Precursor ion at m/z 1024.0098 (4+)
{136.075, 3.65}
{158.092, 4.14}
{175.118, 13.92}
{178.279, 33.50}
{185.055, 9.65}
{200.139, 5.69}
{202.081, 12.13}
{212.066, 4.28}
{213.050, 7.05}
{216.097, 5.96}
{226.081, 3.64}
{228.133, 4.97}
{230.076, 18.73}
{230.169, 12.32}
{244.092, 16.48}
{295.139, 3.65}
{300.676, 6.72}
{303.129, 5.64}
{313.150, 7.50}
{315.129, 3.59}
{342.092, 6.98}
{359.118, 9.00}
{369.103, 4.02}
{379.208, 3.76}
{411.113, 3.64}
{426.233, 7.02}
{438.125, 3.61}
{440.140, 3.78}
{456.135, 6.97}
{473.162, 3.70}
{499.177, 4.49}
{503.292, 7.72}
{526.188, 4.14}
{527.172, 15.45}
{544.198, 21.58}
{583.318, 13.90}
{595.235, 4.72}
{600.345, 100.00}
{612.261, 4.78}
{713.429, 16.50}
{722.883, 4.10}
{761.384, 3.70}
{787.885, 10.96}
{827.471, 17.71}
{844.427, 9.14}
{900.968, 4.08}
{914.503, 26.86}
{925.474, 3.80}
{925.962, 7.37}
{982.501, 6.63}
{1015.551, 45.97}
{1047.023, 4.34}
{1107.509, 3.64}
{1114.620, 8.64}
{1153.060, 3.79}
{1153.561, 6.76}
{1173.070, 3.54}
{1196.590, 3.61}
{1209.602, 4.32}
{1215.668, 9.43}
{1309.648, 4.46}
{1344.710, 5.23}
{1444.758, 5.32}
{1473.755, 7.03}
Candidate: DNENAINEYSSELEK[TMT6plex]HQLYIEETVTSNIPTNLR
Match confidence: probable, 90%
Runners-up: none in contention
Modifications: a TMT 6/10/11-plex tag on K15; Monoisotopic mass: 4092.0127 Da; Error: -0.6 ppm; Share of listed intensity explained: 75%; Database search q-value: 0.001
Explained peaks:
{136.075, 3.65} [imm Y]
{158.092, 4.14} [y1-NH3]
{175.118, 13.92} [y1]
{178.279, 33.50} [?]
{185.055, 9.65} [?]
{200.139, 5.69} [internal-IN-CO]
{202.081, 12.13} [a2]
{212.066, 4.28} [b2-H2O]
{213.050, 7.05} [b2-NH3]
{216.097, 5.96} [internal-TN]
{226.081, 3.64} [internal-NE-H2O]
{228.133, 4.97} [internal-IN]
{230.076, 18.73} [b2]
{230.169, 12.32} [intact tag]
{244.092, 16.48} [internal-NE]
{295.139, 3.65} [internal-PTN-H2O]
{300.676, 6.72} [y5^2]
{303.129, 5.64} [internal-TSN]
{313.150, 7.50} [internal-PTN]
{315.129, 3.59} [internal-ENA]
{342.092, 6.98} [b3-NH3]
{359.118, 9.00} [b3]
{369.103, 4.02} [?]
{379.208, 3.76} [internal-HQL]
{411.113, 3.64} [?]
{426.233, 7.02} [internal-NIPT]
{438.125, 3.61} [?]
{440.140, 3.78} [?]
{456.135, 6.97} [b4-NH3]
{473.162, 3.70} [b4]
{499.177, 4.49} [?]
{503.292, 7.72} [y4]
{526.188, 4.14} [b5-H2O]
{527.172, 15.45} [b5-NH3]
{544.198, 21.58} [b5]
{583.318, 13.90} [y5-NH3]
{595.235, 4.72} [?]
{600.345, 100.00} [y5]
{612.261, 4.78} [?]
{713.429, 16.50} [y6]
{722.883, 4.10} [?]
{761.384, 3.70} [?]
{787.885, 10.96} [?]
{827.471, 17.71} [y7]
{844.427, 9.14} [?]
{900.968, 4.08} [?]
{914.503, 26.86} [y8]
{925.474, 3.80} [?]
{925.962, 7.37} [?]
{982.501, 6.63} [?]
{1015.551, 45.97} [y9]
{1047.023, 4.34} [?]
{1107.509, 3.64} [b17-NH3^2]
{1114.620, 8.64} [y10]
{1153.060, 3.79} [?]
{1153.561, 6.76} [?]
{1173.070, 3.54} [?]
{1196.590, 3.61} [?]
{1209.602, 4.32} [?]
{1215.668, 9.43} [y11]
{1309.648, 4.46} [?]
{1344.710, 5.23} [y12]
{1444.758, 5.32} [?]
{1473.755, 7.03} [y13]

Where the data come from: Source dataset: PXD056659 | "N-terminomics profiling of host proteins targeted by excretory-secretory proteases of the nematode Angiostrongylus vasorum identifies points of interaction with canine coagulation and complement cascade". The study covers Canis lupus familiaris and Angiostrongylus vasorum. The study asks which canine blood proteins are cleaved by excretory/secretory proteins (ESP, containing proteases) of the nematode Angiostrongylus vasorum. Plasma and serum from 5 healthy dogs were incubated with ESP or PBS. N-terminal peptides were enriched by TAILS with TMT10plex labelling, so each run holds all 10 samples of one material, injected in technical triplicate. Digestion was done with trypsin. The instrument was Orbitrap Fusion Lumos, and the fragmentation method was HCD.